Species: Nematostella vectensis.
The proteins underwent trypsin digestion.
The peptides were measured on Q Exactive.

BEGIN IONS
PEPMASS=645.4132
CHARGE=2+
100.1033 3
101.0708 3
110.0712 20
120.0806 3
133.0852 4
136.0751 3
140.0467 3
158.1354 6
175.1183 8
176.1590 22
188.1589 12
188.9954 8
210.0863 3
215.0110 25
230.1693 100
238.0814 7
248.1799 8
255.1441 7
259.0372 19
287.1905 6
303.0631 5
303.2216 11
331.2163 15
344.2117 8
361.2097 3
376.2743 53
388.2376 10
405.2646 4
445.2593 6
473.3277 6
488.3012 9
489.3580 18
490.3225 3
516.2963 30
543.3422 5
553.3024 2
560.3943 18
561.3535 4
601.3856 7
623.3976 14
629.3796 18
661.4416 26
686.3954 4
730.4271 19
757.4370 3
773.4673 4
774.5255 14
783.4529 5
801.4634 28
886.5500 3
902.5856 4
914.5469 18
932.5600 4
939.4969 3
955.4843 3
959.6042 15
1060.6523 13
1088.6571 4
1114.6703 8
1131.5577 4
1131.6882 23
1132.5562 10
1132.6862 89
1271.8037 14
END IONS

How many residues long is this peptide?
It has 8 residues.

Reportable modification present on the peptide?
Yes, the peptide bears a TMT 6/10/11-plex tag on the N-terminus and a TMT 6/10/11-plex tag on K8.

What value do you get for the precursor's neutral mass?
The neutral mass is 1288.812 Da, from (m/z − 1.00728) × 2.

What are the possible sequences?
[TMT6plex]-TGQLTAIK[TMT6plex], probability 0.99

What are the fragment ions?
| m/z | ion |
|---|---|
| 101.0708 | immonium Q |
| 230.1693 | intact tag |
| 303.2216 | a_1 |
| 331.2163 | b_1 |
| 376.2743 | y_1 |
| 388.2376 | b_2 |
| 488.3012 | a_3 |
| 489.3580 | y_2 |
| 516.2963 | b_3 |
| 560.3943 | y_3 |
| 601.3856 | a_4 |
| 629.3796 | b_4 |
| 661.4416 | y_4 |
| 730.4271 | b_5 |
| 773.4673 | a_6 |
| 774.5255 | y_5 |
| 783.4529 | b_6-H2O |
| 801.4634 | b_6 |
| 886.5500 | a_7 |
| 902.5856 | y_6 |
| 914.5469 | b_7 |
| 959.6042 | y_7 |

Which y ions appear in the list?
y1, y2, y3, y4, y5, y6 and y7.